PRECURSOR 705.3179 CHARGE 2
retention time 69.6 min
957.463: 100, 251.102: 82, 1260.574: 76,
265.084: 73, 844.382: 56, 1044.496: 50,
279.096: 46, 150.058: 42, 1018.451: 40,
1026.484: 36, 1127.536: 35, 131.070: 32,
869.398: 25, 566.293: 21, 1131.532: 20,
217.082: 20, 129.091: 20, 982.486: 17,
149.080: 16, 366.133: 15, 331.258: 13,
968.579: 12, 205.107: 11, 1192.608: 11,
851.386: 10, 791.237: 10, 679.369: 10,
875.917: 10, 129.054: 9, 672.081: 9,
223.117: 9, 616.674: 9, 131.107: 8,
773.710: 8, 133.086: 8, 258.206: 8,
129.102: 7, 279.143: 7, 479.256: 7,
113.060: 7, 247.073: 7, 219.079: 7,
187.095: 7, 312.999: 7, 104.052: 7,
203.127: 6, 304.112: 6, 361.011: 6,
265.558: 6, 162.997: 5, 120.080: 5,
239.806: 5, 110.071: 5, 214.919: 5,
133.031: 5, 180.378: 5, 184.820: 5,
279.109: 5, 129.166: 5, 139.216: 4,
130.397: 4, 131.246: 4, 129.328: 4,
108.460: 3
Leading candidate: DYLSLHDISTDM [99%]
Modifications: none | Elemental formula: C60H92N14O23S | Calculated monoisotopic mass: 1408.6180 Da | Precursor error: +2.3 ppm | Intensity explained: 64% | Cleavages seen: 7 of 11 | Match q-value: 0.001 | Protein: RING-type E3 ubiquitin transferase (RFFL, A0AAA9SIZ7) | Measured neutral mass: 1408.621 Da
Interpreted peaks:
104.052,immonium M
110.071,immonium H
150.058,y1
217.082,TD internal
247.073,y2-H2O
251.102,a2
265.084,y2
279.096,b2
304.112,STD internal
366.133,y3
479.256,LHDI internal
844.382,b7
957.463,b8
1018.451,y9
1026.484,b9-H2O
1044.496,b9
1127.536,b10-H2O
1131.532,y10
1260.574,b11

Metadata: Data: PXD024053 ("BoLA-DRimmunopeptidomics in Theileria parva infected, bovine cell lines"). Organism(s): Bos taurus. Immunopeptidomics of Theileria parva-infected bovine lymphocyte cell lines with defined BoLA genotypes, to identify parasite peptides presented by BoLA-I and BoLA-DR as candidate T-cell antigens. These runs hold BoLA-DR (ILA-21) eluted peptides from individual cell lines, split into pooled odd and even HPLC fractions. Proteolytic digestion was not part of the sample preparation.